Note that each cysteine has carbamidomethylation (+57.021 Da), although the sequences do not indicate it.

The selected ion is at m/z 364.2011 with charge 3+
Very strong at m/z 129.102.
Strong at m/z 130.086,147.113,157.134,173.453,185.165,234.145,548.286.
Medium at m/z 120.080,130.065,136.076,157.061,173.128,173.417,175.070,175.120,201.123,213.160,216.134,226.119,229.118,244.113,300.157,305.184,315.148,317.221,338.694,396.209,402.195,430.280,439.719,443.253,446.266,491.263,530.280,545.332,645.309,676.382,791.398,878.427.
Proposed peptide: VLSDKGWASK
Reliability: firm
Modifications: none; Calculated monoisotopic mass: 1089.5819 Da; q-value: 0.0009; Protein's organism: Fusobacterium nucleatum; Observed mass: 1089.581 Da; Residues whose order the peaks leave open: V1-L2
Identified fragments: y(1)-H2O (129.102), y(1)-NH3 (130.086), y(1) (147.113), int. LS-CO (173.128), a(2) (185.165), int. LS (201.123), b(2) (213.160), y(2)-H2O (216.134), y(2) (234.145), y(3) (305.184), int. GWA (315.148), y(6)++ (338.694), y(7)++ (396.209), y(8)++ (439.719), y(4) (491.263), y(5)-H2O (530.280), y(5) (548.286), y(6) (676.382), y(7) (791.398), y(8) (878.427)

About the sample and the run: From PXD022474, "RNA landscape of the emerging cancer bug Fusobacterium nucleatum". Species sampled: Fusobacterium nucleatum subsp. nucleatum ATCC 23726. The peptides result from digestion with trypsin. Acquisition details: instrument Orbitrap Fusion, fragmentation HCD.